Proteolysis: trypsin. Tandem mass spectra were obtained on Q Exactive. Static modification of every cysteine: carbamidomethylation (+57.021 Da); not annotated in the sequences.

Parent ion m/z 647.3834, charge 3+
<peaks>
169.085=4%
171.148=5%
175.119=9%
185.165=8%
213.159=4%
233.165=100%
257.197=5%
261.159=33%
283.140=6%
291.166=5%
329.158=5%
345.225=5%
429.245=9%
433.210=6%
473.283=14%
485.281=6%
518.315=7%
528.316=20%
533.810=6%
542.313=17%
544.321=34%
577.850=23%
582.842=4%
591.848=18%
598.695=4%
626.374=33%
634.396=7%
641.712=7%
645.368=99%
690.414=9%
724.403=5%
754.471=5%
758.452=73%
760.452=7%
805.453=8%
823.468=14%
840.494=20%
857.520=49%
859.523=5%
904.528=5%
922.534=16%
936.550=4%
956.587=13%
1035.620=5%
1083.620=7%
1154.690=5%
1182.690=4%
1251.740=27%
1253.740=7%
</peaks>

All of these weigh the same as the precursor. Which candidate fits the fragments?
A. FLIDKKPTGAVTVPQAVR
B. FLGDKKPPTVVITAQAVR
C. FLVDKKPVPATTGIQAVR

The answer is FLGDKKPPTVVITAQAVR, option B.

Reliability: near certain
Annotated peaks: y1 175.12, internal VI-CO 185.17, internal VI 213.16, a2 233.17, internal KK 257.20, b2 261.16, y3 345.23, internal GDKK 429.25, b4 433.21, y4 473.28, b10 2+ 542.31, y5 544.32, y11 2+ 577.85, b11-H2O 2+ 582.84, b11 2+ 591.85, y12 2+ 626.37, prec-NH3 3+ 641.71, y6 645.37, y14 2+ 754.47, y7 758.45, y16 2+ 840.49, y8 857.52, y9 956.59, b10 1083.62, y11 1154.69, b11 1182.69, y12 1251.74